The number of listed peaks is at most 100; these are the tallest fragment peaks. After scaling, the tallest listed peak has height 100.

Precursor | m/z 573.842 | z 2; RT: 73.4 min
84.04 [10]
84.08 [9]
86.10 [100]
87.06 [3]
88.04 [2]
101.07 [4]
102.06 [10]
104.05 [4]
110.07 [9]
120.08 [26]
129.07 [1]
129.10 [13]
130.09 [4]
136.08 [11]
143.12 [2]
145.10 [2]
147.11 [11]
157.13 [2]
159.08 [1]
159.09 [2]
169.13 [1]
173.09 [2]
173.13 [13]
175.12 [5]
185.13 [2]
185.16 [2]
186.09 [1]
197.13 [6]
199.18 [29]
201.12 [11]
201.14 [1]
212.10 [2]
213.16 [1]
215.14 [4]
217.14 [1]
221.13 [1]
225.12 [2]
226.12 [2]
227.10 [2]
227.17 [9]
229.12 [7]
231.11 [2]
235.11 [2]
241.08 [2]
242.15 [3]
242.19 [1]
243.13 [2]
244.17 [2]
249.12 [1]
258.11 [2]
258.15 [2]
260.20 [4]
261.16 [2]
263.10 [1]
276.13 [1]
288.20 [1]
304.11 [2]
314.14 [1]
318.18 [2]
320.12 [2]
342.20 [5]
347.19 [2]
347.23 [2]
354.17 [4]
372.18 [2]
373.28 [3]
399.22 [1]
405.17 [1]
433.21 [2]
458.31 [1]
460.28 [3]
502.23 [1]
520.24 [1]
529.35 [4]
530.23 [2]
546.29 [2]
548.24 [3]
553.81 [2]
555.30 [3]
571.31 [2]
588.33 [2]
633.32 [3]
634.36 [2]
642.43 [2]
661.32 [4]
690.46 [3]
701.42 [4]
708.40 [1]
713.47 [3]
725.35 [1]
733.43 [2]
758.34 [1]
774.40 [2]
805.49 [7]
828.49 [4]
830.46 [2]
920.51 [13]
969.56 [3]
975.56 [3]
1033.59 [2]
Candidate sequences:
  ILDN[+0.9840]GFLILK, tentative
  LLDN[+0.9840]GFLILK, tentative
Mass alone cannot separate the I and L versions.
Fragment annotation (best match):
84.08  Imm-K-NH3
86.10  Imm-L/I
88.04  Imm-D
120.08  Imm-F
129.10  y1-H2O
130.09  y1-NH3
147.11  y1
199.18  a2
201.12  internal LD-CO
227.17  b2
229.12  internal LD
242.19  y2-H2O
260.20  y2
261.16  internal FL
318.18  internal GFL
320.12  internal N[+0.9840]GF
342.20  b3
373.28  y3
433.21  internal N[+0.9840]GFL
633.32  a6
661.32  b6
690.46  y6
774.40  b7
805.49  y7
920.51  y8
1033.59  y9

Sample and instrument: Source species: Maribacter sp. MAR_2009_72. Cells pelleted, bead-beating lysis, short SDS-PAGE run, in-gel trypsin digestion, C18 desalting; EASY-nLC 1200 with self-packed C18 column, 85 min gradient, Q Exactive HF data-dependent top 15 acquisition, label-free quantification. Sample details: strain: MAR_2009_72 (DSM 29384); material: cells; medium: HaHa_100V with 0.3 g/L casamino acids; treatment: galactose; dose: 2 g/L; time: harvest at OD600 0.25. The protease used was trypsin. Fragmentation: HCD; instrument: Q Exactive HF.